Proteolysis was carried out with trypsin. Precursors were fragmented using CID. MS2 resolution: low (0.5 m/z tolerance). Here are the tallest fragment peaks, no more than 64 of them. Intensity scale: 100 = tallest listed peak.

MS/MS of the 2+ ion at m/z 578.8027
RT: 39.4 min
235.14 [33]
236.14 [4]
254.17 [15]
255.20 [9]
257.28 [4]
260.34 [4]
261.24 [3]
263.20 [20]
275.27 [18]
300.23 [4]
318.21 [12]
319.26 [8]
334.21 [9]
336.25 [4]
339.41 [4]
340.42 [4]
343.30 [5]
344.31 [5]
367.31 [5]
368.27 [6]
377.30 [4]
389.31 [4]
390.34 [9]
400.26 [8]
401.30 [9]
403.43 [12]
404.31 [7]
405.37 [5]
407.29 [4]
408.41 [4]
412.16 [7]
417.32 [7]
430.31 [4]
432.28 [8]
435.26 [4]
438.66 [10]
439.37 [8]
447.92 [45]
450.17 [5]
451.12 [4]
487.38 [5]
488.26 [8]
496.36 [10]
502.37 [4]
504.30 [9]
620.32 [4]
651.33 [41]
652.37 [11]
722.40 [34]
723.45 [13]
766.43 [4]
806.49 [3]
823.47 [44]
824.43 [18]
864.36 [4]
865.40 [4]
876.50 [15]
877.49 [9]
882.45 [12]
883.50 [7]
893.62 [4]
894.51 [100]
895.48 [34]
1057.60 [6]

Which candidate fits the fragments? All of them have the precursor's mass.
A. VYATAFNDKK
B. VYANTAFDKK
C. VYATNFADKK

Candidate A, VYATAFNDKK. Match counts for b and y ions: 14 for A, 11 for B and 12 for C.

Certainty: 0.99
Fragment matches: 235.14 [a2+]; 257.28 [y2-H2O+]; 263.20 [b2+]; 275.27 [y2+]; 334.21 [b3+]; 390.34 [y3+]; 403.43 [y7-H2O++]; 407.29 [a4+]; 417.32 [b4-H2O+]; 435.26 [b4+]; 447.92 [y8++]; 487.38 [y4-NH3+]; 488.26 [b5-H2O+]; 504.30 [y4+]; 651.33 [y5+]; 652.37 [y5+ isotope]; 722.40 [y6+]; 723.45 [y6+ isotope]; 806.49 [y7-NH3+]; 823.47 [y7+]; 824.43 [y7+ isotope]; 864.36 [b8-H2O+]; 865.40 [b8-NH3+]; 876.50 [y8-H2O+]; 882.45 [b8+]; 883.50 [b8+ isotope]; 894.51 [y8+]; 895.48 [y8+ isotope]; 1057.60 [y9+]